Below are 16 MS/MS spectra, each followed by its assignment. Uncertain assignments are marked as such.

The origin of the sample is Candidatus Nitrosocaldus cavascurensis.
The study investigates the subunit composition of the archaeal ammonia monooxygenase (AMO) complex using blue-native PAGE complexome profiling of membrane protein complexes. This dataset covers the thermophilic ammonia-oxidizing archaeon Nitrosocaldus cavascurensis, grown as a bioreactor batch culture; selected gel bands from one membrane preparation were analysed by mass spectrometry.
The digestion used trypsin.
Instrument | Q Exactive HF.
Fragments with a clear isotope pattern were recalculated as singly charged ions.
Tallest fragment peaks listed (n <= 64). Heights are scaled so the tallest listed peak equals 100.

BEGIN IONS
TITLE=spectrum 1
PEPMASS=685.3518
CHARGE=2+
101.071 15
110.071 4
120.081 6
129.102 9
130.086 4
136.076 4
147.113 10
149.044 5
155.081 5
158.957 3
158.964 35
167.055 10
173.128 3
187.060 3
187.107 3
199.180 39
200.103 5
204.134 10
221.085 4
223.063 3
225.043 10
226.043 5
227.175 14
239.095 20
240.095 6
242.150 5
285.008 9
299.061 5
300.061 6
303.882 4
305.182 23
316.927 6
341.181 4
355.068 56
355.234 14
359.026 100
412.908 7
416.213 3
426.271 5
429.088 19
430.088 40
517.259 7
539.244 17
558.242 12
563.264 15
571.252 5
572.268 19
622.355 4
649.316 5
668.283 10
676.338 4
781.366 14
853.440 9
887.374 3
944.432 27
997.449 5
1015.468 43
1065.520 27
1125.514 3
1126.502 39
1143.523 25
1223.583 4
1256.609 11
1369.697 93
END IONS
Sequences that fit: {"LLQAYIEPDTGK with a sodium ion in place of a proton (+21.982 Da) (unlocalised)": "good"}
Species: Candidatus Nitrosocaldus
Assignments: 101.071 (imm. Q), 129.102 (y1-18), 130.086 (y1-17), 136.076 (imm. Y), 147.113 (y1), 187.107 (y2-17), 199.180 (a2), 200.103 (int. QA), 204.134 (y2), 227.175 (b2), 242.150 (int. LQ), 305.182 (y3), 355.234 (b3), 426.271 (b4), 517.259 (y5), 563.264 (y10-18(2+)), 572.268 (y10(2+)), 668.283 (y6), 781.366 (y7), 853.440 (b7), 944.432 (y8), 997.449 (y9-18), 1015.468 (y9), 1065.520 (b9), 1125.514 (y10-18), 1126.502 (y10-17), 1143.523 (y10), 1223.583 (b11), 1256.609 (y11), 1369.697 (precursor)

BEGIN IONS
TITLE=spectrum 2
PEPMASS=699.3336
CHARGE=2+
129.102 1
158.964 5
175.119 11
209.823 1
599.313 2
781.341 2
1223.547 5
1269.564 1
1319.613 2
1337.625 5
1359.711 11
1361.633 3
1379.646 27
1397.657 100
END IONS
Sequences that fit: {"KKEEVEEAIER with a calcium ion in place of two protons (+37.947 Da) (unlocalised)": "tentative"}
Assignments: 175.119 (y1), 599.313 (y5-18), 781.341 (b6), 1223.547 (b10), 1269.564 (y10), 1397.657 (precursor)

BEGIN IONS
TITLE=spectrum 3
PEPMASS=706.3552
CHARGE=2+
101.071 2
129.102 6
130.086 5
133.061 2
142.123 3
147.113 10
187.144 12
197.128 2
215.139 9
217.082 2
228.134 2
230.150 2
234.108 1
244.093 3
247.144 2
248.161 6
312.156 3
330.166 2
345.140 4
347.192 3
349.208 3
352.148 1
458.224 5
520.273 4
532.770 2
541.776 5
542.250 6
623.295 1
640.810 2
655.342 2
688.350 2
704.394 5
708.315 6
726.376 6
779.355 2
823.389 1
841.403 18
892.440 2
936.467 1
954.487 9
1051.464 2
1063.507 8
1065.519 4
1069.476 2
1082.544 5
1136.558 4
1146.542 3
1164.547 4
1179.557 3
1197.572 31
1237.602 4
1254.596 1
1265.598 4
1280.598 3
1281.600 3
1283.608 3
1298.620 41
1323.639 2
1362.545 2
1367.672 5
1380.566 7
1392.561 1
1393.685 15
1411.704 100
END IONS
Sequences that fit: {"ITDQIDAIGNTTK with a sodium ion in place of a proton (+21.982 Da); the site is not settled": "good"}
Species: Candidatus Nitrosocaldus
Assignments: 101.071 (imm. Q), 129.102 (y1-18), 130.086 (y1-17), 147.113 (y1), 187.144 (a2), 197.128 (b2-18), 215.139 (b2), 217.082 (int. TD), 230.150 (y2-18), 244.093 (int. DQ), 248.161 (y2), 312.156 (b3-18), 330.166 (b3), 345.140 (int. TDQ), 349.208 (y3), 458.224 (b4), 520.273 (y5), 532.770 (y10-18(2+)), 541.776 (y10(2+)), 640.810 (y12-18(2+)), 704.394 (y7), 708.315 (b6), 779.355 (b7), 823.389 (y8-18), 841.403 (y8), 892.440 (b8), 954.487 (y9), 1063.507 (b10), 1065.519 (y10-17), 1082.544 (y10), 1136.558 (a11), 1146.542 (b11-18), 1164.547 (b11), 1179.557 (y11-18), 1197.572 (y11), 1237.602 (a12), 1265.598 (b12), 1280.598 (y12-18), 1281.600 (y12-17), 1298.620 (y12), 1411.704 (precursor)

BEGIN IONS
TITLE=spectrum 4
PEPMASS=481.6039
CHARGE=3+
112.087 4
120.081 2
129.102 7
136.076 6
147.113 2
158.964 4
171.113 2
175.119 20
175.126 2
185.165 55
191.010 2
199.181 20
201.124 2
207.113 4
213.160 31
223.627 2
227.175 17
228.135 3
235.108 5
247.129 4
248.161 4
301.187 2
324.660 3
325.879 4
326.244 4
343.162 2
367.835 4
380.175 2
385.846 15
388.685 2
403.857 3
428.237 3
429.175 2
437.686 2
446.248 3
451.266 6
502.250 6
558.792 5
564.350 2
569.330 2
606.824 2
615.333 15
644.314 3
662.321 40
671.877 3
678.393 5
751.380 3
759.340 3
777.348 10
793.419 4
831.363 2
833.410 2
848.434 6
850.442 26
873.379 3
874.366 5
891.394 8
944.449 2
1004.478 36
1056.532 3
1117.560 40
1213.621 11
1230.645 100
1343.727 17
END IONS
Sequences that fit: {"VLLLINN[Deamidated]TDRDR": "good", "VLLLIN[Deamidated]NTDRDR": "speculative"}
The fragments leave the site open.
Monoisotopic mass: 1441.7889 Da | Bonds covered: 9 of 11 | Species: Candidatus Nitrosocaldus
Assignments for the first candidate: 112.087 (imm. R-17), 175.119 (y1), 185.165 (a2), 199.181 (int. LL-28), 213.160 (b2), 223.627 (y3(2+)), 227.175 (int. LL), 228.135 (int. IN), 326.244 (b3), 343.162 (int. INN[Deamidated]), 380.175 (y6-18(2+)), 428.237 (y3-18), 437.686 (y7-17(2+)), 446.248 (y3), 606.824 (y10-18(2+)), 644.314 (y5-18), 662.321 (y5), 759.340 (y6-18), 777.348 (y6), 873.379 (y7-18), 874.366 (y7-17), 891.394 (y7), 1004.478 (y8), 1117.560 (y9), 1213.621 (y10-17), 1230.645 (y10), 1343.727 (y11)

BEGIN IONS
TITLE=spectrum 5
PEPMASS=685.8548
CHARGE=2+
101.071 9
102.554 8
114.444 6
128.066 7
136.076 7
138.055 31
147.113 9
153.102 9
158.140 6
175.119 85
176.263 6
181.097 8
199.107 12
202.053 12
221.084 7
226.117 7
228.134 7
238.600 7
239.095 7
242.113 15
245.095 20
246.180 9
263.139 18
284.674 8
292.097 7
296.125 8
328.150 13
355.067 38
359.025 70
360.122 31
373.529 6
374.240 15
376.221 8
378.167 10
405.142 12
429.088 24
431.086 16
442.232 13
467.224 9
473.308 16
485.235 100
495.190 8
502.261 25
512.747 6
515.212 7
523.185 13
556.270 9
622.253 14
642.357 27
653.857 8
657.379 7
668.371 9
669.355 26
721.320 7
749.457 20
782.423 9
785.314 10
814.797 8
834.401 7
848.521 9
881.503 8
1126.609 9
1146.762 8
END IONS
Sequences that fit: {"[Acetyl]-AMDYVYIVQVK": "good"}
Monoisotopic mass: 1369.6952 Da | Bonds covered: 9 of 10 | Species: Candidatus Nitrosocaldus
Assignments: 101.071 (imm. Q), 136.076 (imm. Y), 147.113 (y1), 245.095 (b2), 246.180 (y2), 360.122 (b3), 374.240 (y3), 473.308 (y4), 495.190 (a4), 523.185 (b4), 622.253 (b5), 749.457 (y6), 785.314 (b6), 848.521 (y7), 1126.609 (y9)

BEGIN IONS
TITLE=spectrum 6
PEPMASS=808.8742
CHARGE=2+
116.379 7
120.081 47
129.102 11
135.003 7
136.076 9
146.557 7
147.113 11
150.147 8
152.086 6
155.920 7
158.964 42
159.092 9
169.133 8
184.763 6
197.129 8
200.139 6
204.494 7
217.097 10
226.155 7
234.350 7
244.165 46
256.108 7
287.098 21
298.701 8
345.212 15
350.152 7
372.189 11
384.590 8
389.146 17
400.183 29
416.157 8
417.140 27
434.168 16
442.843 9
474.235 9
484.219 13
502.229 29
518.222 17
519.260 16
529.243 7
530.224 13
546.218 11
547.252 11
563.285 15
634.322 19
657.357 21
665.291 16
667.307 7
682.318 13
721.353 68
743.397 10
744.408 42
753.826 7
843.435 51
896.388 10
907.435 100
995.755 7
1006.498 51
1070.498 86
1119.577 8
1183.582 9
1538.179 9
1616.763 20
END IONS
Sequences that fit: {"FN[Deamidated]GNLYWSAAM[Oxidation]TPK": "firm"}
Monoisotopic mass: 1615.7341 Da | Bonds covered: 9 of 13 | Species: Candidatus Nitrosocaldus
Assignments: 120.081 (imm. F), 129.102 (y1-18), 136.076 (imm. Y), 147.113 (y1), 159.092 (imm. W), 226.155 (y2-18), 244.165 (y2), 287.098 (int. N[Deamidated]GN), 345.212 (y3), 350.152 (int. YW), 400.183 (int. N[Deamidated]GNL), 416.157 (b4-18), 417.140 (b4-17), 434.168 (b4), 474.235 (y4-18), 519.260 (a5), 529.243 (b5-18), 530.224 (b5-17), 547.252 (b5), 563.285 (y5), 634.322 (y6), 657.357 (y7-64), 721.353 (y7), 843.435 (y8-64), 896.388 (b7), 907.435 (y8), 1006.498 (y9-64), 1070.498 (y9), 1119.577 (y10-64), 1183.582 (y10)

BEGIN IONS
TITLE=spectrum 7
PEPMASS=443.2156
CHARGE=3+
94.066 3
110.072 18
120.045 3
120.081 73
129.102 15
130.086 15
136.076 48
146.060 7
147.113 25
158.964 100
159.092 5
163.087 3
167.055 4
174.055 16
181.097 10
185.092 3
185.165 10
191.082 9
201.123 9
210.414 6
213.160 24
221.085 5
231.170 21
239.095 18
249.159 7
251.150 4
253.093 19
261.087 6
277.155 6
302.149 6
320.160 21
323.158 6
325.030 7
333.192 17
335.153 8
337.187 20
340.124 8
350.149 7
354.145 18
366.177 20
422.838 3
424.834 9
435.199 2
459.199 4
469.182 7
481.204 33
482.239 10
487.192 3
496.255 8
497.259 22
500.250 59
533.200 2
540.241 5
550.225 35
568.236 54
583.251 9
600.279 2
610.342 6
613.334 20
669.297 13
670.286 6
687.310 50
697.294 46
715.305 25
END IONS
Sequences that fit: {"DIHDSFIYW[Trp->Kynurenin]K": "good"}
Monoisotopic mass: 1326.6245 Da | Bonds covered: 7 of 9 | Species: Candidatus Nitrosocaldus
Assignments: 110.072 (imm. H), 120.081 (imm. F), 129.102 (y1-18), 130.086 (y1-17), 136.076 (imm. Y), 147.113 (y1), 159.092 (imm. W), 201.123 (a2), 249.159 (int. IY-28), 251.150 (int. IH), 253.093 (int. HD), 277.155 (int. IY), 320.160 (y2-17), 337.187 (y2), 340.124 (int. HDS), 354.145 (int. YW[Trp->Kynurenin]), 366.177 (b3), 481.204 (b4), 482.239 (y3-18), 487.192 (int. HDSF), 500.250 (y3), 540.241 (a5), 550.225 (b5-18), 568.236 (b5), 613.334 (y4), 687.310 (a6), 697.294 (b6-18), 715.305 (b6)

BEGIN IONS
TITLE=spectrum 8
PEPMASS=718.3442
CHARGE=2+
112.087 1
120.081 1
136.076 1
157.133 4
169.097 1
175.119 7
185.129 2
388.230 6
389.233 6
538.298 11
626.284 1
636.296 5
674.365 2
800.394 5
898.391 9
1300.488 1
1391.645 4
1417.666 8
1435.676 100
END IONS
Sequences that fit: {"AITVNDFDLYSR + a sodium ion in place of a proton (+21.982 Da) (site open)": "tentative"}
Assignments: 112.087 (imm. R-17), 120.081 (imm. F), 136.076 (imm. Y), 157.133 (a2), 175.119 (y1), 185.129 (b2), 538.298 (y4), 626.284 (y10(2+)), 636.296 (b6), 800.394 (y6), 898.391 (b8), 1435.676 (precursor)

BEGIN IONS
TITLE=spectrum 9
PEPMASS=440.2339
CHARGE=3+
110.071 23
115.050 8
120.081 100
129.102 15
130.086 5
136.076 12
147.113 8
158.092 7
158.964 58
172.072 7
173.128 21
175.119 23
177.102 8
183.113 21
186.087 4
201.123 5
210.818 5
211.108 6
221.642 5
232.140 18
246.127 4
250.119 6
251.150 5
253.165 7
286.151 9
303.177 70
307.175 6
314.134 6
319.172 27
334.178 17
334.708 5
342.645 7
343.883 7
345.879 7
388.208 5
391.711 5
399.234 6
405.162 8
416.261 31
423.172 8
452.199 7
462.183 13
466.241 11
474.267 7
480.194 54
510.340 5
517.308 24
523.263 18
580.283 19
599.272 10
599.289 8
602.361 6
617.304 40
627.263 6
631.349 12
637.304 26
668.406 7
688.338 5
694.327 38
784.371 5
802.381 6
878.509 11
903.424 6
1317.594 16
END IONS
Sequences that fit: {"LREW[Dioxidation]ANTLAGR": "good"}
Monoisotopic mass: 1317.6789 Da | Bonds covered: 8 of 10 | Species: Candidatus Nitrosocaldus
Assignments: 158.092 (y1-17), 175.119 (y1), 232.140 (y2), 253.165 (b2-17), 286.151 (y3-17), 303.177 (y3), 307.175 (y6-18(2+)), 399.234 (b3), 416.261 (y4), 517.308 (y5), 599.289 (b4-18), 617.304 (b4), 631.349 (y6), 688.338 (b5), 784.371 (b6-18), 802.381 (b6), 903.424 (b7)

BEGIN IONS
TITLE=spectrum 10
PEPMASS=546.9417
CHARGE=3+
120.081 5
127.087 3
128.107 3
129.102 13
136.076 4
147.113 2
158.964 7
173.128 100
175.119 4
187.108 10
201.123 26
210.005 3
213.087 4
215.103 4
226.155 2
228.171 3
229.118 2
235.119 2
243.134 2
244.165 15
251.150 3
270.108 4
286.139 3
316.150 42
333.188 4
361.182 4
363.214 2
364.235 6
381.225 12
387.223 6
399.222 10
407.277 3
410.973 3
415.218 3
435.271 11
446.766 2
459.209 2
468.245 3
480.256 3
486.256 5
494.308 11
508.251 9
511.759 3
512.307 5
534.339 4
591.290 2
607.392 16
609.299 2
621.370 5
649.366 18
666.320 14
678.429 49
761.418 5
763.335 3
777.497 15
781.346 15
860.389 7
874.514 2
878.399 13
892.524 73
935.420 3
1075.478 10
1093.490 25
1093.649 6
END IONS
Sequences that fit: {"VKIEYAGPDGTFGT[Formyl]R": "speculative", "VKIEYAGPDGT[Formyl]FGTR": "speculative"}
The fragments leave the site open.
Assignments for the first candidate: 120.081 (imm. F), 136.076 (imm. Y), 175.119 (y1), 228.171 (b2), 361.182 (y3), 459.209 (y9-18(2+)), 508.251 (y4), 591.290 (y5-18), 609.299 (y5), 666.320 (y6), 761.418 (b7), 763.335 (y7-18), 781.346 (y7), 860.389 (y8-18), 878.399 (y8), 935.420 (y9)

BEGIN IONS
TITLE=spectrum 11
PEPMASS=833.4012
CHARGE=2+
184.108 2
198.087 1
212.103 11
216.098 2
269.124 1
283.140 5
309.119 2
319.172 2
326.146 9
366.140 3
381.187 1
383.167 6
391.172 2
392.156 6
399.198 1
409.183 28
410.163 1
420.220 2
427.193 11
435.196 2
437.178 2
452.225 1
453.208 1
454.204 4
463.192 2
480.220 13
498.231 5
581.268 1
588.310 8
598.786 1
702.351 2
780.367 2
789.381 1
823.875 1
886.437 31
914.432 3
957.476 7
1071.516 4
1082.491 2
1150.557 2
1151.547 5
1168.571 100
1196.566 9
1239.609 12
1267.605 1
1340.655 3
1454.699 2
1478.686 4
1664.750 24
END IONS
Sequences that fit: {"[Delta:H(2)C(2)]-ANNTAPNAPSNPATGSR": "good"}
Monoisotopic mass: 1664.7867 Da | Bonds covered: 12 of 16 | Species: Candidatus Nitrosocaldus
Assignments: 184.108 (a2), 198.087 (int. NT-18), 212.103 (b2), 216.098 (int. NT), 283.140 (int. APN), 309.119 (b3-17), 319.172 (y3), 326.146 (b3), 399.198 (a4), 409.183 (b4-18), 410.163 (b4-17), 420.220 (y4), 427.193 (b4), 480.220 (b5-18), 498.231 (b5), 581.268 (int. PNAPSN), 588.310 (y6), 702.351 (y7), 780.367 (b8), 789.381 (y8), 886.437 (y9), 957.476 (y10), 1071.516 (y11), 1150.557 (y12-18), 1151.547 (y12-17), 1168.571 (y12), 1239.609 (y13), 1340.655 (y14), 1454.699 (y15)

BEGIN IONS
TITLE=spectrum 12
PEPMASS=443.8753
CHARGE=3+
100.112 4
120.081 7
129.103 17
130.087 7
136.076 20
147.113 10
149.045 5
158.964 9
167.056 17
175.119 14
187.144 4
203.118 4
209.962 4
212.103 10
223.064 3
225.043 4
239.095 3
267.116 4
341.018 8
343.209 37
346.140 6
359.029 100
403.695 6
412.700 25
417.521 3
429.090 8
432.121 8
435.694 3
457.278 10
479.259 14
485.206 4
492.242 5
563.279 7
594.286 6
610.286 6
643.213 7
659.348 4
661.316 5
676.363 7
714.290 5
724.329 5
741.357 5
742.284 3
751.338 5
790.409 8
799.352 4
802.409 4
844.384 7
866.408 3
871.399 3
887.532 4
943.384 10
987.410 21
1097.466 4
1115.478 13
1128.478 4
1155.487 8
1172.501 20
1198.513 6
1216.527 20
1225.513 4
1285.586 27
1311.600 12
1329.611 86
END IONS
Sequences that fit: no peptide assigned

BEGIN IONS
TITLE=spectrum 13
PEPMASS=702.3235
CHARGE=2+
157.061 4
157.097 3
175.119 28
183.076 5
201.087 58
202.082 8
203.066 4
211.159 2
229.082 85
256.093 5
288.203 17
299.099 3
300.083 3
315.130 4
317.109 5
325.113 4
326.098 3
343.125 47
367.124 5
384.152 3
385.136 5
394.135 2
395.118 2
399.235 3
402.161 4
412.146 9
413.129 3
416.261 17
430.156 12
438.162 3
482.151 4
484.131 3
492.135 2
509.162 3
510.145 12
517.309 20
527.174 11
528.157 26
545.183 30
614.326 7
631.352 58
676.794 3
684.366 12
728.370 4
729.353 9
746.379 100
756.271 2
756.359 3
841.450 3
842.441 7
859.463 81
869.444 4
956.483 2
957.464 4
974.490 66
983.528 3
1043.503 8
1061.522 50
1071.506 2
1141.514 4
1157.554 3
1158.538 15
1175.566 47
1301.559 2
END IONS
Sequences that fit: {"[Delta:H(2)C(2)]-SDNSDLDNTQIR": "fair"}
Assignments: 175.119 (y1), 201.087 (a2), 202.082 (int. NS), 203.066 (int. SD), 229.082 (b2), 288.203 (y2), 299.099 (int. DNS-18), 315.130 (a3), 317.109 (int. DNS), 325.113 (b3-18), 326.098 (b3-17), 343.125 (b3), 399.235 (y3-17), 402.161 (a4), 412.146 (b4-18), 413.129 (b4-17), 416.261 (y3), 430.156 (b4), 517.309 (y4), 527.174 (b5-18), 528.157 (b5-17), 545.183 (b5), 614.326 (y5-17), 631.352 (y5), 728.370 (y6-18), 729.353 (y6-17), 746.379 (y6), 756.271 (b7-17), 841.450 (y7-18), 842.441 (y7-17), 859.463 (y7), 956.483 (y8-18), 957.464 (y8-17), 974.490 (y8), 1043.503 (y9-18), 1061.522 (y9), 1157.554 (y10-18), 1158.538 (y10-17), 1175.566 (y10)

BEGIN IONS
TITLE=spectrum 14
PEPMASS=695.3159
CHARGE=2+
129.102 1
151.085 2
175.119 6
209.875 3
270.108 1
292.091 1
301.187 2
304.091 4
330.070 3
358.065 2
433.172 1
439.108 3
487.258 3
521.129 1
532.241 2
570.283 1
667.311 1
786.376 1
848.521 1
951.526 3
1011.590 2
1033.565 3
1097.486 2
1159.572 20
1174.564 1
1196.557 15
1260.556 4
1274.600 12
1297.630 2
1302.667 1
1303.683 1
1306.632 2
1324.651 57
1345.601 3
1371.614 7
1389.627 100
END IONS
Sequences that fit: {"DDADAVSVTFTAR plus a sodium ion in place of a proton (+21.982 Da), site not determined": "tentative"}
Assignments: 175.119 (y1), 439.108 (b4), 951.526 (y9), 1159.572 (y11), 1274.600 (y12), 1389.627 (precursor)

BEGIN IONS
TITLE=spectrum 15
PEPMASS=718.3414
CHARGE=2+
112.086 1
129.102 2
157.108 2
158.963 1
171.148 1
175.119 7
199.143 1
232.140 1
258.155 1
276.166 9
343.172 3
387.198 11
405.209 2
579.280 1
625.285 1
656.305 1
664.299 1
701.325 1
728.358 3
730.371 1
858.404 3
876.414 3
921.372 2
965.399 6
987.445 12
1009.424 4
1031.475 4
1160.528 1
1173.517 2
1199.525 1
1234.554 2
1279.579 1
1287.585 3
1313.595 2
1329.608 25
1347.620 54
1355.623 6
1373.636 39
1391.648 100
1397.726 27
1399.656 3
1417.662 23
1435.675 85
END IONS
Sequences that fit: {"VVVEAATPPEETR plus a calcium ion in place of two protons (+37.947 Da), site not determined": "speculative"}
Assignments: 112.086 (imm. R-17), 157.108 (y1-18), 171.148 (a2), 175.119 (y1), 199.143 (b2), 258.155 (y2-18), 276.166 (y2), 387.198 (y3-18), 405.209 (y3), 728.358 (y6), 1031.475 (b10), 1435.675 (precursor)

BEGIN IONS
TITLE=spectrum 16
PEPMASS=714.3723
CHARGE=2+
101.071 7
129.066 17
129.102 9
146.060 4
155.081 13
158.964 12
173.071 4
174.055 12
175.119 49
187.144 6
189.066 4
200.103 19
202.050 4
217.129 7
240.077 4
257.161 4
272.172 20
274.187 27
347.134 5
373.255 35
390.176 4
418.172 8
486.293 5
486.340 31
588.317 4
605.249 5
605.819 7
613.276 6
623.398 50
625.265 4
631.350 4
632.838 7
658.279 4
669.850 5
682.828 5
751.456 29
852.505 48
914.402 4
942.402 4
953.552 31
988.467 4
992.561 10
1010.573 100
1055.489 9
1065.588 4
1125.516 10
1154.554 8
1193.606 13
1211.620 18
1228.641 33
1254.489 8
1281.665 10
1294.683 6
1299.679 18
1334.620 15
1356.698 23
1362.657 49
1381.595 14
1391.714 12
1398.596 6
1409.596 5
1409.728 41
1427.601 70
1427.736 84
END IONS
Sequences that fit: {"AGAW[Dioxidation]GTTQHLVVR": "good"}
Monoisotopic mass: 1426.7317 Da | Bonds covered: 12 of 12 | Species: Candidatus Nitrosocaldus
Assignments: 101.071 (a2), 129.066 (b2), 175.119 (y1), 200.103 (b3), 257.161 (y2-17), 274.187 (y2), 347.134 (int. GAW[Dioxidation]), 373.255 (y3), 390.176 (a4), 418.172 (b4), 486.340 (y4), 605.819 (y10-18(2+)), 623.398 (y5), 669.850 (y12-18(2+)), 751.456 (y6), 852.505 (y7), 942.402 (b9), 953.552 (y8), 992.561 (y9-18), 1010.573 (y9), 1055.489 (b10), 1154.554 (b11), 1211.620 (y10-17), 1228.641 (y10), 1281.665 (y11-18), 1299.679 (y11), 1356.698 (y12), 1427.736 (precursor)